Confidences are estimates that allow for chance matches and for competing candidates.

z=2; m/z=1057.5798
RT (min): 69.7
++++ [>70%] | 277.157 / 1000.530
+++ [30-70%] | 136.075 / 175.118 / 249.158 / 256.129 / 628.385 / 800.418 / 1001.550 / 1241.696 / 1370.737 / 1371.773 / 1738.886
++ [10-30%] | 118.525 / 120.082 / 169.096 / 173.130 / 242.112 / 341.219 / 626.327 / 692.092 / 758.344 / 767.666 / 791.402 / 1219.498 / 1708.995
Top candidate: LYVPASIEQISLGDVVTGPR [highly likely]
Formula: C95H156N24O30
Precursor error: +1.5 ppm
Share of listed intensity explained: 59%
Bond coverage: 9 of 19
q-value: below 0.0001
From protein: Phenolphthiocerol/phthiocerol polyketide synthase subunit A (ppsA, P9WQE7)
Residues: 1202-1221
Taxon: Mycobacterium tuberculosis
Neutral mass: 2113.145 Da
Order taken from the database: L1-Y2, V3-I7, S11-L12, V15-P19
Explained peaks: imm. Y = 136.075, y_1 = 175.118, a_2 = 249.158, b_2 = 277.157, y_6 = 628.385, y_8 = 800.418, y_10 = 1000.530, b_9 = 1001.550, y_12 = 1241.696, y_13 = 1370.737, b_13 = 1371.773

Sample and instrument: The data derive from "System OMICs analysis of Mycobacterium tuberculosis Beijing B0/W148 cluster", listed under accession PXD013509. Organism(s): Mycobacterium tuberculosis. Cells grown statically in Middlebrook 7H9 with OADC, bead-beating lysis, SDS/DTT, 1D SDS-PAGE, in-gel trypsin digestion (fractionated or total load), C18 cleanup; nano-LC C18 with Q Exactive HF, data-dependent top-25 HCD. Experimental condition: material: cells; medium: Middlebrook 7H9 with OADC; extract: whole-cell lysate, in-gel trypsin digest. Peptides were generated by digestion with trypsin.